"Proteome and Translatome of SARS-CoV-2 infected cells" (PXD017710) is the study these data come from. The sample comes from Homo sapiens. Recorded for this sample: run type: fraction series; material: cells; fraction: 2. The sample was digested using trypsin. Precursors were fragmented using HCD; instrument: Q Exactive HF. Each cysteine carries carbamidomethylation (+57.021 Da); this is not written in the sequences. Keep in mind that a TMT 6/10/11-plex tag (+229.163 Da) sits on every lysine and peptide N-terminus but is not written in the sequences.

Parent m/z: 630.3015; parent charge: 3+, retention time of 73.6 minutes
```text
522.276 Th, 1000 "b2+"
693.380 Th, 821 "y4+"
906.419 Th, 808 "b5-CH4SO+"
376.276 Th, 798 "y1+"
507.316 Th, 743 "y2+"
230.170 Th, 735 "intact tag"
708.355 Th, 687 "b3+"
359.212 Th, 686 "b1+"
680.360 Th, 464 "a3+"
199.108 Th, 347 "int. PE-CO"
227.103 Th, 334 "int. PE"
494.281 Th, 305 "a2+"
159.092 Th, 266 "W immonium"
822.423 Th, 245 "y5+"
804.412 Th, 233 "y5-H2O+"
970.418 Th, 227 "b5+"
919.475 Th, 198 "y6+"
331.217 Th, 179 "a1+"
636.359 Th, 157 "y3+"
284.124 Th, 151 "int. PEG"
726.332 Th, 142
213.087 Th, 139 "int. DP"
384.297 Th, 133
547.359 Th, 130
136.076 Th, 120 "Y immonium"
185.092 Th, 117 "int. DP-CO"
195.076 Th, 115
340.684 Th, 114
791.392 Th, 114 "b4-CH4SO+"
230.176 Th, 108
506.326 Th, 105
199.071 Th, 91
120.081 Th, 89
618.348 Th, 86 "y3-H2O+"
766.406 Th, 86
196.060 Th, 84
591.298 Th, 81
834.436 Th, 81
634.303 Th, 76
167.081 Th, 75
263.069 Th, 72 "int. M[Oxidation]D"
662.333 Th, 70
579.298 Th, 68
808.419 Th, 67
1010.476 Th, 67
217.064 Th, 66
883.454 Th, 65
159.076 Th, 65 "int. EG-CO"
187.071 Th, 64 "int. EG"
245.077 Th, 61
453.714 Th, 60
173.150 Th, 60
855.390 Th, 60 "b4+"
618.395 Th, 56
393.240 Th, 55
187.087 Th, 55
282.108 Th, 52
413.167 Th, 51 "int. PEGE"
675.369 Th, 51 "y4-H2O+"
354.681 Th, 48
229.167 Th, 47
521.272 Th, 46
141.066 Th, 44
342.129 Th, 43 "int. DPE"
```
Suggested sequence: EYWM[Oxidation]DPEGEMK
Confidence in the match: confident, 99%
Close rivals: none in contention
Theoretical neutral mass: 1887.8789 Da | Intensity explained: 81% | Backbone bonds with an ion: 10 of 10 | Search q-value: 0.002 | From protein: Activated RNA polymerase II transcriptional coactivator p15 (SUB1, P53999) | Location: 87-97 | Organism: Homo sapiens